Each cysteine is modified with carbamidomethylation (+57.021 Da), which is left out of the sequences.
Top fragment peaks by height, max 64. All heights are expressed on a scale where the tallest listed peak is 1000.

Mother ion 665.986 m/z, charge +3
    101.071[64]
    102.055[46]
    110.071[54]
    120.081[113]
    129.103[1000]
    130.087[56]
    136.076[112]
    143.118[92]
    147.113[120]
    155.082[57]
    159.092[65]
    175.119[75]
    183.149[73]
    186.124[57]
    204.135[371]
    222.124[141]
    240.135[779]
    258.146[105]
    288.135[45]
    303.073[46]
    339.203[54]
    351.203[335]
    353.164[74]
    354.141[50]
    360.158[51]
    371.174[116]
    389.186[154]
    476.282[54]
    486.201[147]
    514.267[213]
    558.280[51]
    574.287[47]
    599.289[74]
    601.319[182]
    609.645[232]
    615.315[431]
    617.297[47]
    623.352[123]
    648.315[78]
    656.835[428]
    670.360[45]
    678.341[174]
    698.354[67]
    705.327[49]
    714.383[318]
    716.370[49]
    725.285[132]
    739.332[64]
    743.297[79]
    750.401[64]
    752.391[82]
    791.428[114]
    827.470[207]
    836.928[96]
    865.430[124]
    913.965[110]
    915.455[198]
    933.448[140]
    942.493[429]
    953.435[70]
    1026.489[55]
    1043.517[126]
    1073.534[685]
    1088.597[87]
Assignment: HENTSSSPIQYEFSLTR - 90%
Modifications: none; Formula: C86H130N24O31; Monoisotopic mass: 1994.9334 Da; Explained intensity: 16%; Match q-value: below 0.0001; Organism: Homo sapiens; Order not shown by the fragments: H1-E2, N3-S7, P8-I9, S14-T16
Identified fragments:
915.455: y7
725.285: b7-H2O
1043.517: y8
865.430: y15++
623.352: y5
120.081: imm F
136.076: imm Y
752.391: y6
743.297: b7
175.119: y1
953.435: b9
101.071: imm Q
186.124: y3-H2O++
1026.489: y8-NH3
110.071: imm H
476.282: y4
102.055: imm E
Another precursor seems to contribute: EKMDLVTYFGK [z=2] - y1 147.113, y2 204.135, b2 258.146, y3 351.203, b3 389.186, y4 514.267, y5 615.315, b5 617.297, y6 714.383, b6 716.370, y7 827.470, y8 942.493, y9 1073.534

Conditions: This one is from Homo sapiens. Tissue lysed in 5% SDS, S-Trap digestion with trypsin, nanoUPLC C18 (T3 HSS) 150 min gradient, Q Exactive HFX, data-dependent acquisition Top20. The protease used was trypsin. Fragmentation: HCD.